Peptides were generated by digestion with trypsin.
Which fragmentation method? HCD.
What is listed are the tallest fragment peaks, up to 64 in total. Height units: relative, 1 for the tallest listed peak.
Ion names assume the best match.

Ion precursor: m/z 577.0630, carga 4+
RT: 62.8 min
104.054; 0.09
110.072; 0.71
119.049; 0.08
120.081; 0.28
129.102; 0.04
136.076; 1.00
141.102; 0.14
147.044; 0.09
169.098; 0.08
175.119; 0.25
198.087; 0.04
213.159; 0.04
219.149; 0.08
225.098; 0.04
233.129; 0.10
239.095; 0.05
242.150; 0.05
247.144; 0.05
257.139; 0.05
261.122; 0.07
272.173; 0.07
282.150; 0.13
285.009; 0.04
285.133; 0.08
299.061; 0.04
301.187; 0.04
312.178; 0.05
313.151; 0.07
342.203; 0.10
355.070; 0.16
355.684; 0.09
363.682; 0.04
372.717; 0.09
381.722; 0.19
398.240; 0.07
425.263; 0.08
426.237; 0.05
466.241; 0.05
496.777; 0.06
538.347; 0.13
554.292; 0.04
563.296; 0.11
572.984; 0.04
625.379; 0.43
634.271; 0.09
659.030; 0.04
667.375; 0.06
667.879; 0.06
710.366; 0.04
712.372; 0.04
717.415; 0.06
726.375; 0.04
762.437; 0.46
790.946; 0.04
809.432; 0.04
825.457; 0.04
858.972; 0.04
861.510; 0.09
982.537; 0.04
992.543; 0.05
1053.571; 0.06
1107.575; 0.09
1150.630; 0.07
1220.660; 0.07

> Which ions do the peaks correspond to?
175.119 y1+ +R, 312.178 y2+ +H, 425.263 y3+ +L, 538.347 y4+ +L, 625.379 y5+ +S, 762.437 y6+ +H, 381.722 y6++, 861.510 y7+ +V, 992.543 y8+ +M, 496.777 y8++, 1107.575 y9+ +D, 554.292 y9++, 1220.660 y10+ +L, 667.375 y11++ +L, 858.972 y14++ +HFV, 572.984 y14+++, 261.122 b2+ +YP, 363.682 b7++, 372.717 y6-H2O++, 233.129 a2+, 141.102 int PA-CO, 169.098 int PA, 213.159 int VL, 219.149 int FV-CO, 225.098 int HS, 247.144 int FV, 257.139 int HF-CO, 285.133 int HF, 313.151 int PASG, 342.203 int LLD, 426.237 int PASGI, 563.296 int PASGIH, 104.054 Imm-M, 110.072 Imm-H, 120.081 Imm-F, 136.076 Imm-Y, 667.879 y11++ 13C

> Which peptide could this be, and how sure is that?
YPASGIHFVLLDMVHSLLHR
Probability correct: 99%

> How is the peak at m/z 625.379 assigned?
The peak at m/z 625.379 comes from y5+, that is, the last 5 residues (SLLHR), charge 1+.

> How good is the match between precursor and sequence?
The calculated m/z equals 577.0623; accordingly, the error equals +1.2 ppm.

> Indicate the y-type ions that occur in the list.
y1, y2, y3, y4, y5, y6, y7, y8, y9, y10, y11 and y14.